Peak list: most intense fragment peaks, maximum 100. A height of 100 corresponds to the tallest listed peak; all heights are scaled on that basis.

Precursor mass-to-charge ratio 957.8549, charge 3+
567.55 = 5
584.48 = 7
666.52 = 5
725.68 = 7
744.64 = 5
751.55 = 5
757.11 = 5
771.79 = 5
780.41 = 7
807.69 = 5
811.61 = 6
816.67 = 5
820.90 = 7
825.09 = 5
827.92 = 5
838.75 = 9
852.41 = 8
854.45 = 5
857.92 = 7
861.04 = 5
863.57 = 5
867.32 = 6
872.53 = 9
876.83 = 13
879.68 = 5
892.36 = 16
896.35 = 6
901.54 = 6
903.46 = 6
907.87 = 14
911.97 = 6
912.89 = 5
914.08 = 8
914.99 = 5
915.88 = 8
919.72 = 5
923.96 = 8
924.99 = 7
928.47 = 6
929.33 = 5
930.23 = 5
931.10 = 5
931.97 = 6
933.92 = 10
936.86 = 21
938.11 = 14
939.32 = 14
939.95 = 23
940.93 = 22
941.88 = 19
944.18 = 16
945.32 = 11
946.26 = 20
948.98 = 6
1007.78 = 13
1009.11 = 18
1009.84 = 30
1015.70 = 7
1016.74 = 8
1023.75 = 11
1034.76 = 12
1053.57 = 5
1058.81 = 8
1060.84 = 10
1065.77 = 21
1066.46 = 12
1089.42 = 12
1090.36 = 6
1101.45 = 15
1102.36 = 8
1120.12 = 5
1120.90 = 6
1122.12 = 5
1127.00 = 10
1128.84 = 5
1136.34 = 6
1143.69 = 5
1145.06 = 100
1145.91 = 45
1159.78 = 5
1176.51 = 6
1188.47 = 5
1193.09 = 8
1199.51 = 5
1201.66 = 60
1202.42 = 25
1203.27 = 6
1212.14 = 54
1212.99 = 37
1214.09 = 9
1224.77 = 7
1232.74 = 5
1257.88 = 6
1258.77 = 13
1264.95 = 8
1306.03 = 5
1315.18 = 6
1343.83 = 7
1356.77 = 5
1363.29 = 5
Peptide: WGNLLSALPHPQGLGPLLAGQWGVYAR
Estimated confidence: almost certain
Calculated monoisotopic mass: 2870.5344 Da
Mass error: +2.9 ppm
Bond coverage: 11 of 26
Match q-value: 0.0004
Order not shown by the fragments: W1-L4, P9-H10, P11-L17, W22-R27
Explained peaks: [(584.48, "b5"), (751.55, "y6"), (838.75, "b8-NH3"), (876.83, "b17^2"), (879.68, "y7"), (892.36, "y17^2"), (936.86, "y8"), (1007.78, "y9"), (1009.11, "y19^2"), (1065.77, "y20^2"), (1101.45, "y21^2"), (1120.90, "y10"), (1145.06, "y22^2"), (1201.66, "y23^2")]

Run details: Material from Selaginella moellendorffii was analysed. Proteins were subjected to digestion with trypsin. The experiment used Orbitrap Fusion Lumos as its mass spectrometer. MS2 resolution: low (0.5 m/z tolerance).